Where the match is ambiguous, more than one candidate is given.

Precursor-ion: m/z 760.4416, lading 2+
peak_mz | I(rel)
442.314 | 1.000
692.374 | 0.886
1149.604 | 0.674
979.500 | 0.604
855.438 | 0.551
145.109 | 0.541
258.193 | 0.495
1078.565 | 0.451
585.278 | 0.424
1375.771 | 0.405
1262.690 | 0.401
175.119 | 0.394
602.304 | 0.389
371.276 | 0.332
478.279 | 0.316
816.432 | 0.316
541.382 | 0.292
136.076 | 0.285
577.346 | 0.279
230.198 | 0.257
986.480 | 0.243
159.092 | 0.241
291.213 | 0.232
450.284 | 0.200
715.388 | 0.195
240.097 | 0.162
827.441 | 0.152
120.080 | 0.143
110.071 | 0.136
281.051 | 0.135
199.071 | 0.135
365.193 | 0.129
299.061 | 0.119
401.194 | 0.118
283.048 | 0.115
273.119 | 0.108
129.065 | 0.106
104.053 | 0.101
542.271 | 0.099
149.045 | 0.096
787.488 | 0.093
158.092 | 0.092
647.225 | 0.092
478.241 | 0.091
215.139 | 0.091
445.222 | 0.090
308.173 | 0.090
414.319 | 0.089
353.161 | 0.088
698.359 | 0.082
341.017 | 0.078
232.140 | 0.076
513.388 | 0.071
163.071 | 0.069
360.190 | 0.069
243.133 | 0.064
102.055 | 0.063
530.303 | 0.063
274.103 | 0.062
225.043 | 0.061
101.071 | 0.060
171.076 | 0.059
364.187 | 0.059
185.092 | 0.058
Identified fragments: y1 +R = 175.12; y2 +G = 232.14; y5 +PSW = 602.30; y6 +L = 715.39; y7 +T = 816.43; y8 +Y = 979.50; y9 +V = 1078.57; y10 +A = 1149.60; y11 +L = 1262.69; b1 +[+144.1021]-L = 258.19; b2 +L = 371.28; b3 +A = 442.31; b4 +V = 541.38; y1-17 = 158.09; y3-17 = 401.19; y5-17 = 585.28; y6-17 = 698.36; b6-18 = 787.49; a1 = 230.20; a3 = 414.32; a4 = 513.39; internal-PS = 185.09; internal-TL = 215.14; internal-VYT = 364.19; immonium Y = 136.08; immonium W = 159.09; cleaved tag = 145.11
Best candidate: [+144.1021]-LLAVYTLPSWGR
How sure: 99%
Alternative assignments: none found
Modified residues: an iTRAQ 4-plex tag on the N-terminus
Error: +0.4 ppm
Matched intensity: 58%
Cleavages seen: 9 of 11
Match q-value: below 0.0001
Precursor neutral mass: 1518.869 Da

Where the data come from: Species: Mus musculus. The proteins underwent trypsin digestion. Mass spectrometer: Q Exactive.